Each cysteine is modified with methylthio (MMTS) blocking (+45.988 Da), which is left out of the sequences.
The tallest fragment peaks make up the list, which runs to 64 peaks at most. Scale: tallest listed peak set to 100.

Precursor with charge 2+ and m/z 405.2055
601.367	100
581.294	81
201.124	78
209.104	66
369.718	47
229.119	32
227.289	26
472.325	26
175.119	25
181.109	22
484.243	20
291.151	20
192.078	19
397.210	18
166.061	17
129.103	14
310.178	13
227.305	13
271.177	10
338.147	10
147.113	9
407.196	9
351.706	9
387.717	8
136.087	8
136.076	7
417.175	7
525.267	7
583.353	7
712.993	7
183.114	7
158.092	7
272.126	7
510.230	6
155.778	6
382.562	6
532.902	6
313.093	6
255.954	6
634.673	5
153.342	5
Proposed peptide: VEPSSYK (confident)
PTMs: none
Molecular formula: C36H56N8O13
Mass error: -0.3 ppm
Matched intensity: 37%
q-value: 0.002
Fragment matches:
601.367	100 ?
581.294	81 y5
201.124	78 a2
209.104	66 ?
369.718	47 ?
229.119	32 b2
227.289	26 ?
472.325	26 ?
175.119	25 ?
181.109	22 ?
484.243	20 y4
291.151	20 y5²⁺
192.078	19 ?
397.210	18 y3
166.061	17 ?
129.103	14 y1-H2O
310.178	13 y2
227.305	13 ?
271.177	10 ?
338.147	10 ?
147.113	9 y1
407.196	9 ?
351.706	9 ?
387.717	8 ?
136.087	8 ?
136.076	7 imm(Y)
417.175	7 ?
525.267	7 ?
583.353	7 ?
712.993	7 ?
183.114	7 ?
158.092	7 ?
272.126	7 internal PSS
510.230	6 ?
155.778	6 ?
382.562	6 ?
532.902	6 ?
313.093	6 ?
255.954	6 ?
634.673	5 ?
153.342	5 ?

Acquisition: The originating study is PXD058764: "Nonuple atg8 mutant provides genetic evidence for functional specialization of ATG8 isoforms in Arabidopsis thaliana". In terms of species, the sample is from Arabidopsis thaliana. Sample conditions: strain: Col-0; material: seedlings, 7-day-old; extract: streptavidin pull-down of biotinylated proteins, on-bead trypsin digest. Digestion protease: trypsin. The measurements used Orbitrap Exploris 480 as the mass spectrometer and HCD for fragmentation.